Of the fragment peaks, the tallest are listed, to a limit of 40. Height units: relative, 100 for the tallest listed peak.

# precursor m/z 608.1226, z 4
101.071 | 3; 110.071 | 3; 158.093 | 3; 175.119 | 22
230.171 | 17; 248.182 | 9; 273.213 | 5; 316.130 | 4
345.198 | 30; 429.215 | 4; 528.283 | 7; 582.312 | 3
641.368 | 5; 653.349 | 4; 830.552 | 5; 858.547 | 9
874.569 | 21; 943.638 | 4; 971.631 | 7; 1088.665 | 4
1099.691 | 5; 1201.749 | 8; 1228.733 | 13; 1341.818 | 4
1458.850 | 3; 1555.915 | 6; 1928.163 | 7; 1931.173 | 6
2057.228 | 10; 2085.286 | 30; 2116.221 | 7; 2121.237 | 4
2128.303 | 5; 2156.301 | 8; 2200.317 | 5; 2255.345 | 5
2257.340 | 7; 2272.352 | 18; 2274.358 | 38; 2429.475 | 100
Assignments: 175.12 (y1); 874.57 (y6); 1088.67 (y8); 1201.75 (y9); 1458.85 (y11); 2085.29 (y15); 345.20 (b1); 858.55 (b4); 971.63 (b5); 1099.69 (b6); 1228.73 (b7); 1341.82 (b8); 1555.92 (b10); 2057.23 (b13); 2156.30 (b14); 2255.35 (b15); 158.09 (y1-NH3); 830.55 (a4); 943.64 (a5); 2128.30 (a14); 2429.48 (precursor); 101.07 (immonium Q); 230.17 (intact tag)
Leading candidate: [TMT6plex]-N[Deamidated]GK[TMT6plex]VIQEIVDK[TMT6plex]SGVVR (confidence 0.99)
Chemical formula: C99[13C]12H192N25[15N]3O31
Precursor error: -0.4 ppm
Explained intensity: 70%
Bond coverage: 10 of 15
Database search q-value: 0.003
Residues the ladder does not order: G2-V4, V9-D10, K11-G13

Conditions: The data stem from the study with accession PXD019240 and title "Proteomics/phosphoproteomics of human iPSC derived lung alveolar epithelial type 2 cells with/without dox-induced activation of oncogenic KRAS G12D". The sample was taken from Homo sapiens. Sample details: strain: iPSC line with NKX2-1 GFP and SFTPC tdTomato reporters; material: iPSC-derived alveolar epithelial type 2 cells; genotype: doxycycline-inducible KRAS G12D in AAVS1; extract: whole proteome; tmt mix: doxycycline vs vehicle. Peptides were generated by digestion with trypsin. Measured on Q Exactive HF-X. Fragment peaks have been charge-reduced to 1+ wherever their charge could be determined.